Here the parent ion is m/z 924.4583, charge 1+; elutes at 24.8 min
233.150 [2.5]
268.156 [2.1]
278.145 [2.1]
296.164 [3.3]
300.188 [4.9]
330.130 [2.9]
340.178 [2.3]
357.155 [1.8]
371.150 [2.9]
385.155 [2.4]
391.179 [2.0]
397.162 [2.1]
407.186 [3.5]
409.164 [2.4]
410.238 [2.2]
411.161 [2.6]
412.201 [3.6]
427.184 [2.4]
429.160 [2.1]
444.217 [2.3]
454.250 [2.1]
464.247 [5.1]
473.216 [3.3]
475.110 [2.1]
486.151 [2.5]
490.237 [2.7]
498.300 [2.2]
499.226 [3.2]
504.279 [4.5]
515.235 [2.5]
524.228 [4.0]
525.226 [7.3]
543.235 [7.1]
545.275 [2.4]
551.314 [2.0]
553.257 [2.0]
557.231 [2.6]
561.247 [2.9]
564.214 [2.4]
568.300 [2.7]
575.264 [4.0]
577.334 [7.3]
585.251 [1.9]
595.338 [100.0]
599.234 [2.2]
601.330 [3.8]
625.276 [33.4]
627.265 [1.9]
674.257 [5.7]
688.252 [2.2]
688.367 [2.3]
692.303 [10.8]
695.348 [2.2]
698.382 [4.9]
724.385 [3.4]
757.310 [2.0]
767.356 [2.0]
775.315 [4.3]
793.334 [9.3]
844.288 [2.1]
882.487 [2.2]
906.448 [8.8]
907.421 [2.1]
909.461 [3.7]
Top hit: AEEPPTPAL
ID confidence: 99%
Could also be: none found
Monoisotopic mass: 923.4600 Da; Mass error: -9.7 ppm; Matched intensity: 52%; Bonds covered: 5 of 8; Protein's organism: Homo sapiens; Stretches of unproven order: A1-E2, P7-L9
Identified fragments: 300.188 (y3) | 498.300 (y5) | 595.338 (y6) | 724.385 (y7) | 330.130 (b3) | 427.184 (b4) | 524.228 (b5) | 625.276 (b6) | 577.334 (y6-H2O) | 409.164 (b4-H2O) | 906.448 (precursor-H2O) | 907.421 (precursor-NH3) | 464.247 (internal PPTPA)

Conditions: Sample origin: Homo sapiens. The sample: material: pleural effusion cells; clinical group: epithelioid malignant pleural mesothelioma; extract: HLA class I peptides (W6/32 immunoprecipitation). A protease was not used on the sample before the peptides were measured. Acquired on Bruker Daltonics timsTOF series.